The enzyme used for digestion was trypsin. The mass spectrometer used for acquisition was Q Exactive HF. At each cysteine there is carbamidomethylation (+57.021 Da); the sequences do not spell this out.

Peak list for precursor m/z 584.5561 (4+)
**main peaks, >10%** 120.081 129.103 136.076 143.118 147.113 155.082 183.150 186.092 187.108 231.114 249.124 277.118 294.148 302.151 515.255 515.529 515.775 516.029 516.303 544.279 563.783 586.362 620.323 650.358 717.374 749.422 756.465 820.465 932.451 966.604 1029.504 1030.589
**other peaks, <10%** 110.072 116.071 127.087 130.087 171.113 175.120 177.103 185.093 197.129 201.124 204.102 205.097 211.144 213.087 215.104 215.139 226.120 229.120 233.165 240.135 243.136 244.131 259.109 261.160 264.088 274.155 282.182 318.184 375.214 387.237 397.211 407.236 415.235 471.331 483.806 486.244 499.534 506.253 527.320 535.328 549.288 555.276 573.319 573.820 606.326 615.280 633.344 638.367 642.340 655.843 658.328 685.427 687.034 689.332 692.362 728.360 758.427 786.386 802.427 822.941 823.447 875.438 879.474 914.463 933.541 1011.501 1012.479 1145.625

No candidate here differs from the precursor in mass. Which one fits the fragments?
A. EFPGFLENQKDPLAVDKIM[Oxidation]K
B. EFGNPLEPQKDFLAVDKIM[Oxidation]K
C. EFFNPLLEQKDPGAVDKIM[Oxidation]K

Answer: A
Ion matches (b and y): 18 for A, 14 for B and 11 for C.

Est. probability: 99%
Assigned peaks: 147.113 y1, 294.148 y2, 407.236 y3, 535.328 y4, 650.358 y5, 749.422 y6, 375.214 y6(2+), 820.465 y7, 274.155 y7(3+), 933.541 y8, 1030.589 y9, 1145.625 y10, 573.319 y10(2+), 758.427 y13(2+), 822.941 y14(2+), 879.474 y15(2+), 687.034 y18(3+), 515.529 y18(4+), 277.118 b2, 129.103 y1-18, 130.087 y1-17, 471.331 y4-64, 685.427 y6-64, 756.465 y7-64, 966.604 y9-64, 259.109 b2-18, 249.124 a2, 282.182 PLA internal, 302.151 FPG internal, 318.184 GFL internal, 397.211 DPLA internal, 415.235 PGFL internal, 544.279 PGFLE internal, 120.081 imm(F), 573.820 y10(2+)+i, 823.447 y14(2+)+i